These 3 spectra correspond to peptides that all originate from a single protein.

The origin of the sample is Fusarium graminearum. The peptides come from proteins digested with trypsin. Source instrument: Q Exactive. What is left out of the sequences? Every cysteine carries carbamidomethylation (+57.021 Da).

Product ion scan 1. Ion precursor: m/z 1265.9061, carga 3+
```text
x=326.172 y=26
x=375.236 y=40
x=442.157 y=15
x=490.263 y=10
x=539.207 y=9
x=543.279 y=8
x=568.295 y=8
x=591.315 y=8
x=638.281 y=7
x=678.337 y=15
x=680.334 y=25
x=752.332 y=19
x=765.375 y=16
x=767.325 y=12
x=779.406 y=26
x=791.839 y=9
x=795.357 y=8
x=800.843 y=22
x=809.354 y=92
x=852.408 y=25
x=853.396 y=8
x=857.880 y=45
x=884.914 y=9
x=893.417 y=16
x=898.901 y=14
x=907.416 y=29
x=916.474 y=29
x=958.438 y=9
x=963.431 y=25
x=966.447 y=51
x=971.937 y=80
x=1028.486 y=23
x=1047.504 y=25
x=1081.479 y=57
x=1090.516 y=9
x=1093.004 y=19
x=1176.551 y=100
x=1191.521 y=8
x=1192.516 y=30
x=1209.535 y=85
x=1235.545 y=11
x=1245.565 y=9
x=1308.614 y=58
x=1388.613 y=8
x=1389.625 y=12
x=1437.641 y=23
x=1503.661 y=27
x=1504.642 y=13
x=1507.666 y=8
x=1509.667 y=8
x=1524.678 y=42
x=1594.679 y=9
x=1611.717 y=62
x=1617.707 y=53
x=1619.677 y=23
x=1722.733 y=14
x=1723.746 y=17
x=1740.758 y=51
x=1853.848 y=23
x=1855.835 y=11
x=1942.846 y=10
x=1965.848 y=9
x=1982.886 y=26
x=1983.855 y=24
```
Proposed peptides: {"(+42.01)-TTINAHVHMEPDDNPVEIESSEVQDNSSSTDSLR": 0.99}
Fragment annotation: 375.24 y3 | 490.26 y4 | 591.32 y5 | 678.34 y6 | 765.38 y7 | 852.41 y8 | 966.45 y9 | 1081.48 y10 | 1209.54 y11 | 1308.61 y12 | 1437.64 y13 | 1524.68 y14 | 1611.72 y15 | 1740.76 y16 | 1853.85 y17 | 1982.89 y18 | 543.28 b5 | 680.33 b6 | 779.41 b7 | 916.47 b8 | 1047.50 b9 | 1176.55 b10 | 1388.61 b12 | 1503.66 b13 | 752.33 b13++ | 1617.71 b14 | 809.35 b14++ | 857.88 b15++ | 907.42 b16++ | 1942.85 b17 | 971.94 b17++ | 1028.49 b18++ | 1093.00 b19++ | 1191.52 y11-H2O | 1192.52 y11-NH3 | 1507.67 y14-NH3 | 1594.68 y15-NH3 | 1722.73 y16-H2O | 1723.75 y16-NH3 | 1965.85 y18-NH3 | 800.84 b14-NH3++ | 898.90 b16-NH3++ | 963.43 b17-NH3++ | 1235.55 b22-H2O++ | 326.17 internal PVE | 442.16 internal PDDN | 638.28 internal PDDNPV | 1389.63 b12 13C

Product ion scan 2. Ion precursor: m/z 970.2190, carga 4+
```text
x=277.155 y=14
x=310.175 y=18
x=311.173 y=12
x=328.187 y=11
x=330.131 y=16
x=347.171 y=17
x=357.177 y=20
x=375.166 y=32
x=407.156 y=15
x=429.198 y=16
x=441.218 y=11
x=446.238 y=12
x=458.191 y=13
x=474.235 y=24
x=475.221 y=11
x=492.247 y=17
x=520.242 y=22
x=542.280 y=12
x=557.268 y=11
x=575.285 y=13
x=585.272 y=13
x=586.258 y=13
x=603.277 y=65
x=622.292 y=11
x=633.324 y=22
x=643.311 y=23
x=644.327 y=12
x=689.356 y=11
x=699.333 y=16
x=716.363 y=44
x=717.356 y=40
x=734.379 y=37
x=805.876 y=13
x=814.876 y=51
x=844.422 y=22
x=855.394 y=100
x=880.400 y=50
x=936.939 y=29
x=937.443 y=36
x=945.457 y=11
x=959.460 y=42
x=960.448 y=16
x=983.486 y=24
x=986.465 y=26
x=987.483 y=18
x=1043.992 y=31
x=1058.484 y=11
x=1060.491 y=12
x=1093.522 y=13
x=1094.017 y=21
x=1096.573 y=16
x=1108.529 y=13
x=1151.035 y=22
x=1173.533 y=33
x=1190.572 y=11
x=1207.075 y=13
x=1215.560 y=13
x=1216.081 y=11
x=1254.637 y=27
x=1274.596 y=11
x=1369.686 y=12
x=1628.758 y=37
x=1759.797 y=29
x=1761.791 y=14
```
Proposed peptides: {"IYENLTPGGYVELQDVDVIMGSDDGTLKPDTTMYK": 0.99}
Fragment annotation: 310.18 y2 | 441.22 y3 | 643.31 y5 | 855.39 y7 | 983.49 y8 | 492.25 y8++ | 1096.57 y9 | 1254.64 y11 | 1369.69 y12 | 1628.76 y15 | 814.88 y15++ | 1759.80 y16 | 880.40 y16++ | 936.94 y17++ | 986.47 y18++ | 1043.99 y19++ | 1093.52 y20++ | 1151.04 y21++ | 277.16 b2 | 520.24 b4 | 633.32 b5 | 734.38 b6 | 945.46 b9 | 1108.53 b10 | 805.88 y15-H2O++ | 716.36 b6-H2O | 717.36 b6-NH3 | 1190.57 b11-NH3 | 328.19 internal DVI | 330.13 internal DVD | 357.18 internal ENL | 375.17 internal PGGY | 407.16 internal YEN | 429.20 internal DVDV | 458.19 internal QDVD | 474.24 internal PGGYV | 603.28 internal PGGYVE | 937.44 y17++ 13C | 1094.02 y20++ 13C

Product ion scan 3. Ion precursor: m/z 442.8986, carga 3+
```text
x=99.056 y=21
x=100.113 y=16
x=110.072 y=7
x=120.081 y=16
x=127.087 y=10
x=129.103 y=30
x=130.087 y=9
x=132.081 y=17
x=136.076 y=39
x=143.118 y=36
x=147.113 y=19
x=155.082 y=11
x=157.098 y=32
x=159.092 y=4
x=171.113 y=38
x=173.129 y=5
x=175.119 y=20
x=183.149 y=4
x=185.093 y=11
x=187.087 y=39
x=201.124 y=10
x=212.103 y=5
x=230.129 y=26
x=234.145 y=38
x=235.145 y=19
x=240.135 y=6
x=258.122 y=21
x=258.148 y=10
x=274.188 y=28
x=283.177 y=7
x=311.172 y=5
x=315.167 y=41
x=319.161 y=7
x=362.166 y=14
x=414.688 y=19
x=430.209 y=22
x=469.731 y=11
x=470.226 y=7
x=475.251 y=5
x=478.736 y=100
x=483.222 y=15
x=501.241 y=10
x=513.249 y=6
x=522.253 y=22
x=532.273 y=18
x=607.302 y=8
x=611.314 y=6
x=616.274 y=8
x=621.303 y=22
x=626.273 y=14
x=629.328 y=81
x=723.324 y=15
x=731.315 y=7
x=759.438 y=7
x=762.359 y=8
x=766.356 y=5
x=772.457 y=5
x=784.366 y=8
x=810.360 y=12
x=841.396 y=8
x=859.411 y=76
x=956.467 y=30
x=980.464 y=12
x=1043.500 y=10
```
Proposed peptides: {"LGLSPPCRPDSK": 0.99}
Fragment annotation: 147.11 y1 | 234.15 y2 | 762.36 y6 | 859.41 y7 | 430.21 y7++ | 956.47 y8 | 478.74 y8++ | 1043.50 y9 | 522.25 y9++ | 607.30 y11++ | 171.11 b2 | 129.10 y1-H2O | 130.09 y1-NH3 | 841.40 y7-H2O | 469.73 y8-H2O++ | 470.23 y8-NH3++ | 513.25 y9-H2O++ | 143.12 a2 | 240.14 internal GLS-H2O | 258.15 internal GLS | 626.27 internal PCRPD | 723.32 internal PPCRPD

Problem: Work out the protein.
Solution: Methyltransferase (FUG_LOCUS202887, A0A4E9DI74, Gibberella zeae).

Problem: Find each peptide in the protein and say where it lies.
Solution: TTINAHVHMEPDDNPVEIESSEVQDNSSSTDSLR (2-35), LGLSPPCRPDSK (84-95), IYENLTPGGYVELQDVDVIMGSDDGTLKPDTTMYK (178-212).

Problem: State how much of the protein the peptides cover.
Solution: Coverage 25% (81/330 residues).